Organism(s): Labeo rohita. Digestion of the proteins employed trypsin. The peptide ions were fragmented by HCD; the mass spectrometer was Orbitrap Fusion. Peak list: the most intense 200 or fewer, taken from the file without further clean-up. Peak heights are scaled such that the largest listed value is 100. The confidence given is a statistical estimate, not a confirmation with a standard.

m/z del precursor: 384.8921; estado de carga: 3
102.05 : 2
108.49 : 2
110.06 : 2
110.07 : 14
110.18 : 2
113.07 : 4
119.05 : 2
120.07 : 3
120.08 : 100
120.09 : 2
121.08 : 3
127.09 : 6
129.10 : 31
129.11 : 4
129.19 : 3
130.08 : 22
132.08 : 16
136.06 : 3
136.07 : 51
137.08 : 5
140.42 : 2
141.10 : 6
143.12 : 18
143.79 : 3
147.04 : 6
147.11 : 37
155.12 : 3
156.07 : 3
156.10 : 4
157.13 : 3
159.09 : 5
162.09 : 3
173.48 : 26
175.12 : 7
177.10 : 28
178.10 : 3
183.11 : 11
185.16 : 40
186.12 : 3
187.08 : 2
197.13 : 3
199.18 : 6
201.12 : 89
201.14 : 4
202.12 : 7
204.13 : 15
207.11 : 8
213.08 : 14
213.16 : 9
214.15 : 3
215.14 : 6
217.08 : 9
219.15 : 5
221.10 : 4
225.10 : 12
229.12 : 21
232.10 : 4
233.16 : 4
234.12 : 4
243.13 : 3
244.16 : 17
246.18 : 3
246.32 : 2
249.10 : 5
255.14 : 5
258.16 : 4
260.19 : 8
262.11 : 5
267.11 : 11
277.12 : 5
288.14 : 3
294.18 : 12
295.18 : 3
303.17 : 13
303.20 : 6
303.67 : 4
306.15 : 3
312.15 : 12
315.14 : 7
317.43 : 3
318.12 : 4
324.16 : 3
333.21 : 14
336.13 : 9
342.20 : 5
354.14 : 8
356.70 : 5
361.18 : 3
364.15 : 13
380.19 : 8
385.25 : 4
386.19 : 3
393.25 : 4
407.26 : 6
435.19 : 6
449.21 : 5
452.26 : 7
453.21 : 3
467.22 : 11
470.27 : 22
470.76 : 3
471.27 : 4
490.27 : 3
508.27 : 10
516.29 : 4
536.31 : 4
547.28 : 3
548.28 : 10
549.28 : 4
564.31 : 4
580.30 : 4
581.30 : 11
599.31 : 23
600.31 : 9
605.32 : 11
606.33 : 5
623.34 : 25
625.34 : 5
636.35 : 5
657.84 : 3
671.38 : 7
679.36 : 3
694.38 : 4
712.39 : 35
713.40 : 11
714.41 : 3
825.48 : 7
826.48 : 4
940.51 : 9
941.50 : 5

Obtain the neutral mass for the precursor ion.
1151.654 Da, from (m/z − 1.00728) × 3.

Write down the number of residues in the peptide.
The peptide has 10 residues.

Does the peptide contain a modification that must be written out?
No modifications to list.

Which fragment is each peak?
y1 147.11, y2 246.18, y3 333.21, y4 470.27, y5 599.31, y6 712.39, y6^2+ 356.70, y7 825.48, y8 940.51, y8^2+ 470.76, b2 213.16, y1-H2O 129.10, y1-NH3 130.08, y4-H2O 452.26, y5-H2O 581.30, y6-H2O 694.38, a2 185.16, HSV-H2O internal 306.15, HSV internal 324.16, EHS-H2O internal 336.13, EHS internal 354.14, IEH internal 380.19, EHSV internal 453.21, IEHS internal 467.22, imm. E 102.05, imm. H 110.07, y4 M+1 471.27, y5 M+1 600.31, y6 M+1 713.40, y6 M+2 714.41, y7 M+1 826.48

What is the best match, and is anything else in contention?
{"VLDIIEHSVK": 0.99}

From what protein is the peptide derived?
Epiplakin-like protein (ROHU_003980, A0A498NQT4), residues 512 to 521 (shared; other genes: 1).

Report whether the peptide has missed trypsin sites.
Missed cleavages: none.

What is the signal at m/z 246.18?
You are looking at y2 at m/z 246.18, which corresponds to the last 2 residues (VK), charge 1+.

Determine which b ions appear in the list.
b2.